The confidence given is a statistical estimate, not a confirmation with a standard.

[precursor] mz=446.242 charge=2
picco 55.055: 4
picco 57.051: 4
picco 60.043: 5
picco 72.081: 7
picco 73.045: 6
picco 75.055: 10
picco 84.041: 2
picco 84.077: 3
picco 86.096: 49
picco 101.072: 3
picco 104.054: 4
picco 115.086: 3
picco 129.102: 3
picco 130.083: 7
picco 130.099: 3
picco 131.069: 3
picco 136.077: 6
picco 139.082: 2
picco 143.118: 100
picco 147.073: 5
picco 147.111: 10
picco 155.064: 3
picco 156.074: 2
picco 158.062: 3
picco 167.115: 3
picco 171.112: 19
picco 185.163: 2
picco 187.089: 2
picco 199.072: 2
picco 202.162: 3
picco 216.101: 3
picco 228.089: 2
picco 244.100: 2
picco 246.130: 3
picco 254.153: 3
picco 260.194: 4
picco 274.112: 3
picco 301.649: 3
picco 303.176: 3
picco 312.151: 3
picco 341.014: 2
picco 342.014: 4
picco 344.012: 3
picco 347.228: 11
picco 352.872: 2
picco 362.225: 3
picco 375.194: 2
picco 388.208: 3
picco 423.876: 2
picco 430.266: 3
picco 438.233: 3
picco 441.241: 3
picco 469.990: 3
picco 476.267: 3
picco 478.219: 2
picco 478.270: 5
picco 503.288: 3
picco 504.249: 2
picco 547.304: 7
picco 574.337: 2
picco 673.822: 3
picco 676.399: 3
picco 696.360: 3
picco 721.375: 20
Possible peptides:
- GISSAESLK 99%
Intensity explained: 58%; Cleavages seen: 6 of 8; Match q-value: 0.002; Precursor neutral mass: 890.469 Da; Termini: one end was not made by the enzyme
Peaks accounted for: 147.111 -> y1, 260.194 -> y2, 347.228 -> y3, 476.267 -> y4, 547.304 -> y5, 721.375 -> y7, 171.112 -> b2, 129.102 -> y1-H2O, 130.083 -> y1-NH3, 143.118 -> a2, 60.043 -> Imm-S, 86.096 -> Imm-L/I

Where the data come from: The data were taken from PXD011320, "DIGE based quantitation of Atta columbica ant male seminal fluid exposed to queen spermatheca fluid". The peptides result from digestion with trypsin. Spectra from 6550 iFunnel Q-TOF LC/MS.